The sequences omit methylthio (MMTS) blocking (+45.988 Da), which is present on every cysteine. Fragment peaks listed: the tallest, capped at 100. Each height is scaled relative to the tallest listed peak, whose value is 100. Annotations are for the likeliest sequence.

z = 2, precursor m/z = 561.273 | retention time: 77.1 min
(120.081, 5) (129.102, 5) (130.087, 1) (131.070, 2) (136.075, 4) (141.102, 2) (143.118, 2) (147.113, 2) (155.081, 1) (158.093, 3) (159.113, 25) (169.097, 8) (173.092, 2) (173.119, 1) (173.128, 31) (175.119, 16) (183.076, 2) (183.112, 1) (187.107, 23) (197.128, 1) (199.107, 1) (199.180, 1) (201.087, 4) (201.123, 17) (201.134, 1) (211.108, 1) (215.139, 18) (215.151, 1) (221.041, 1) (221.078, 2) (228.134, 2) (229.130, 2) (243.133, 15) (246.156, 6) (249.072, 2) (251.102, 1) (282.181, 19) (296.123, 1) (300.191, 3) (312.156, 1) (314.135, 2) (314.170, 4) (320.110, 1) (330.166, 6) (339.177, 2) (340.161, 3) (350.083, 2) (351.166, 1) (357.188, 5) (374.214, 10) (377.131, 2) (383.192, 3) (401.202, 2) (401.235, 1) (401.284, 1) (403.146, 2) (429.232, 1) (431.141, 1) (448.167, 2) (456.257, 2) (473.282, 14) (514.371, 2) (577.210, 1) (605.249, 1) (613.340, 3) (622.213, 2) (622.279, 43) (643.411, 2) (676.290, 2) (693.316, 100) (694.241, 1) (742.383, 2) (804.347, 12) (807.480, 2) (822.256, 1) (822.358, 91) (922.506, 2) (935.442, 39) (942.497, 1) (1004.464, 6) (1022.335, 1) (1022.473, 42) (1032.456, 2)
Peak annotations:
  175.119 y1
  246.156 y2
  374.214 y3
  473.282 y4
  622.279 y5
  693.316 y6
  822.358 y7
  935.442 y8
  1022.473 y9
  187.107 b2
  300.191 b3
  429.232 b4
  158.093 y1-17
  229.130 y2-17
  357.188 y3-17
  456.257 y4-17
  605.249 y5-17
  676.290 y6-17
  804.347 y7-18
  1004.464 y9-18
  169.097 b2-18
  282.181 b3-18
  159.113 a2
  401.235 a4
  173.092 internal EA-28
  173.128 internal SL-28
  183.076 internal EA-18
  183.112 internal SL-18
  201.087 internal EA
  201.123 internal SL
  215.139 internal LE-28
  221.041 internal AC
  221.078 internal CV-28
  228.134 internal VQ
  243.133 internal LE
  249.072 internal CV
  312.156 internal SLE-18
  314.170 internal LEA
  320.110 internal ACV
  330.166 internal SLE
  350.083 internal EAC
  377.131 internal CVQ
  401.202 internal SLEA
  448.167 internal ACVQ
Proposed peptides:
  VSLEACVQAR, probability 0.99
Molecular formula: C45H80N14O15S2
Bond coverage: 9 of 9
Organism: Marchantia polymorpha
Precursor neutral mass: 1120.531 Da

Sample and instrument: The sample was prepared from Marchantia polymorpha. Proteolysis was carried out with trypsin. Measured on Orbitrap Exploris 480 (HCD).